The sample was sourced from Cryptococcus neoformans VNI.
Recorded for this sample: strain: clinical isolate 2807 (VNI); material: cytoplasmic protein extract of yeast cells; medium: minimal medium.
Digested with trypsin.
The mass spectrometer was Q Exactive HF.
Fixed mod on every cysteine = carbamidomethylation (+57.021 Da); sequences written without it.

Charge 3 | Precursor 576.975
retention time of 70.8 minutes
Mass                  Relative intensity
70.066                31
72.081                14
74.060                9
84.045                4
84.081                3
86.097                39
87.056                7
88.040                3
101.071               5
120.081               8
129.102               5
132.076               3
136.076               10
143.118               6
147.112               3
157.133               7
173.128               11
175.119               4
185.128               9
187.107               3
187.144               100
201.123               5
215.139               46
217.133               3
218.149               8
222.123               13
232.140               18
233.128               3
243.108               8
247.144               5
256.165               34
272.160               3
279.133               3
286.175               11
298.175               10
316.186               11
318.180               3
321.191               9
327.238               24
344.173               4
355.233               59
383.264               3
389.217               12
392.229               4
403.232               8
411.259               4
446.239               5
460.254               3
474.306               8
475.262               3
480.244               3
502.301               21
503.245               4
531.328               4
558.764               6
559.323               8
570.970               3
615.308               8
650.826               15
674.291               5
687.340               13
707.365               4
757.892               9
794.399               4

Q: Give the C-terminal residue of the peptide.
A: R = arginine.

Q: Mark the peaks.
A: 175.119: y1 +R, 232.140: y2 +G, 475.262: y4 +KD, 687.340: y6 +PD, 344.173: y6++, 558.764: y11++, 615.308: y12++ +I, 650.826: y13++ +A, 707.365: y14++ +I, 757.892: y15++ +T, 215.139: b2 +TL, 316.186: b3 +T, 298.175: b3-H2O, 411.259: b4-H2O, 74.060: a1, 187.144: a2, 570.970: p-H2O+++, 157.133: int. IA-CO, 173.128: int. IS-CO, 185.128: int. IA, 201.123: int. IS, 272.160: int. AIS, 286.175: int. TIA, 70.066: Imm-P, 84.081: Imm-K-NH3, 86.097: Imm-L/I, 88.040: Imm-D

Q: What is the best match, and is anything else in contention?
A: TLTIAISDGGIPDKDGR (0.99)

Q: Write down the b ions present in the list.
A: b2 and b3.

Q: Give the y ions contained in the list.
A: y1, y2, y4, y6, y11, y12, y13, y14 and y15.